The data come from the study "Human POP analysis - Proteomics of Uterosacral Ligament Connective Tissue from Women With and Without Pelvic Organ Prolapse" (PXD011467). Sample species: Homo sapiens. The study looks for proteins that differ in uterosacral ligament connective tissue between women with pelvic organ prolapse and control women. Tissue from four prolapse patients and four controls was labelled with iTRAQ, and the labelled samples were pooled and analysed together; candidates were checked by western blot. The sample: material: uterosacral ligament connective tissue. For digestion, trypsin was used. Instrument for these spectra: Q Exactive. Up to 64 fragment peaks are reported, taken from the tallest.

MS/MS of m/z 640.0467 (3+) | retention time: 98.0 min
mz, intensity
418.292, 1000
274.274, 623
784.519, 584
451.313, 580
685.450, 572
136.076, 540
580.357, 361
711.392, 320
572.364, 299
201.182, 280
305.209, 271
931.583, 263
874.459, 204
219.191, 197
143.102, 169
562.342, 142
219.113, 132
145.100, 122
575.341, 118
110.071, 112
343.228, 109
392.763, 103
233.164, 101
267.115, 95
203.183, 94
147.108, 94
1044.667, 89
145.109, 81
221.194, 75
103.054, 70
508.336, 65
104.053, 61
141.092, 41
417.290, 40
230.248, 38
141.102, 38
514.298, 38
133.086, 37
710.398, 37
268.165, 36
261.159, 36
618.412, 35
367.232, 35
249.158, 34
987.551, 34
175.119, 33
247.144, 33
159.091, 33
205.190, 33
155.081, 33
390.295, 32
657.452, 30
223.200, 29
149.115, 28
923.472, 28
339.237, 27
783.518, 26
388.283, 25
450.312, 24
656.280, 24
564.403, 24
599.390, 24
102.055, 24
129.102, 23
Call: (+304.21)-LPGLVFLYMEK(+304.21)
Estimated confidence: 0.99
Alternatives: none
Mass error: -4.0 ppm; Share of listed intensity explained: 64%; Bonds covered: 9 of 10; Protein: Prolargin (PRELP, P51888); Location: 149-159; Taxon: Homo sapiens
Ion assignments: imm. E at 102.055; imm. M at 104.053; imm. Y at 136.076; int PG at 155.081; int FL-CO at 233.164; int VF at 247.144; int FL at 261.159; int PGL at 268.165; tag ion at 305.209; int PGLV at 367.232; a1 at 390.295; b1 at 418.292; y1 at 451.313; int PGLVF at 514.298; y2-H2O at 562.342; b3 at 572.364; y2 at 580.357; a4 at 657.452; b4 at 685.450; y3 at 711.392; b5 at 784.519; y4 at 874.459; b6 at 931.583; y5 at 987.551; b7 at 1044.667